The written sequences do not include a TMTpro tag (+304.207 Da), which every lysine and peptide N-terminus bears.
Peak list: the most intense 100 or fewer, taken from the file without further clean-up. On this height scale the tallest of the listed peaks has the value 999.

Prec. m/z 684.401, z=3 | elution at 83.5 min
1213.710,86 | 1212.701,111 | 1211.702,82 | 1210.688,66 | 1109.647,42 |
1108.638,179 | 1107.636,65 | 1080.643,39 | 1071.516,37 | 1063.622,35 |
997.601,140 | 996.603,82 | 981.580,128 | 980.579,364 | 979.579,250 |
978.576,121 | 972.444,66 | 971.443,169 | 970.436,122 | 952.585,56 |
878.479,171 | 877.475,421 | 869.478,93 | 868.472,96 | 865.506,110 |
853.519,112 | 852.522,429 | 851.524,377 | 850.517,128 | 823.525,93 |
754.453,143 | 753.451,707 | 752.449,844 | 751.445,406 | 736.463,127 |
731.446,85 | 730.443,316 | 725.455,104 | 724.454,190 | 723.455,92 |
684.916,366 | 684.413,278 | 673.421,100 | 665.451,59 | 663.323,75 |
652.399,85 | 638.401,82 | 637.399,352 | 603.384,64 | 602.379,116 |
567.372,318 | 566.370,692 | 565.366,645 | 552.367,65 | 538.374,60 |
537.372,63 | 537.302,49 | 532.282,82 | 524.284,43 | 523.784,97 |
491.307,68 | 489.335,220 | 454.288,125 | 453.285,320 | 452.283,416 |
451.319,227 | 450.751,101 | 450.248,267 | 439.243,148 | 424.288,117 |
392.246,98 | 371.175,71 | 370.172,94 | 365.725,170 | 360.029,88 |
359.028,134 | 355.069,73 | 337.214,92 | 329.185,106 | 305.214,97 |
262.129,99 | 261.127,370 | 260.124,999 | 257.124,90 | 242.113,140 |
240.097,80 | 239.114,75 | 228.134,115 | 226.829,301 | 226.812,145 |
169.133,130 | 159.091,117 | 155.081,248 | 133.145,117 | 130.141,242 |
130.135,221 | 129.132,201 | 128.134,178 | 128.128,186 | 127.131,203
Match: SPIAGM[Oxidation]PVLEVWK
ID confidence: 0.99
Molecular formula: C83[13C]14H157N17[15N]4O24S
Calculated monoisotopic mass: 2050.1782 Da
Matched intensity: 22%
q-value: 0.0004
Fragment matches:
| m/z | ion |
|---|---|
| 451.319 | y1 |
| 637.399 | y2 |
| 736.463 | y3 |
| 865.506 | y4 |
| 978.576 | y5 |
| 392.246 | b1 |
| 602.379 | b3 |
| 673.421 | b4 |
| 730.443 | b5 |
| 877.475 | b6 |
| 159.091 | immonium W |
| 305.214 | intact tag |
| 127.131 | tag reporter |
| 128.128 | tag reporter |
| 128.134 | tag reporter |
| 129.132 | tag reporter |
| 130.135 | tag reporter |
| 130.141 | tag reporter |
| 133.145 | tag reporter |
| 603.384 | b3 13C |
| 638.401 | y2 13C |
| 731.446 | b5 13C |
| 878.479 | b6 13C |
Probable co-eluting peptide: AIYESLVGSYMTAGQR (3+, m/z 684.02): b2 489.335, y5 532.282, b3 652.399, y6 663.323, b5 868.472, y9 970.436

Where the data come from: enzyme=trypsin. Run on Orbitrap Fusion Lumos.